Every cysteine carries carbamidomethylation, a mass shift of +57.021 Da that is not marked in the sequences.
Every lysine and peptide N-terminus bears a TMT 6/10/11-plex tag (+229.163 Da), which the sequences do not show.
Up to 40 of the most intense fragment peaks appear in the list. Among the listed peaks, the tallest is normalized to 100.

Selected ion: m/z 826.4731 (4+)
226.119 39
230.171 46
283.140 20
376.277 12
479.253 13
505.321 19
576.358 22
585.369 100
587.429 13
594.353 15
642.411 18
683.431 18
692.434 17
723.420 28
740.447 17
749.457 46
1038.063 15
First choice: KPGITVDITNPQGITVASDTIFAEK (fairly confident)
Formula: C140[13C]12H251N32[15N]3O45
Calculated mass: 3301.8742 Da
Share of listed intensity explained: 87%
Bond coverage: 8 of 24
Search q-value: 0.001
From protein: Complement C3a, tandem duplicate 3 (c3a.3, F1QX13)
Organism: Danio rerio
Measured neutral mass: 3301.863 Da
Cleavage: one end was not made by the enzyme
Residues whose order the peaks leave open: P2-D7, I8-T9, P11-I21
Labelled peaks: y1 at 376.277 | y2 at 505.321 | y3 at 576.358 | y4 at 723.420 | b1 at 587.429 | b7²⁺ at 585.369 | b9²⁺ at 692.434 | b10²⁺ at 749.457 | b9-H2O²⁺ at 683.431 | b10-H2O²⁺ at 740.447 | int(PQ) at 226.119 | int(PQG) at 283.140 | cleaved tag at 230.171

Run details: Organism: Danio rerio. Recorded for this sample: material: liver; time: 21 days exposure. Protein digestion was performed with trypsin. Instrument: Q Exactive.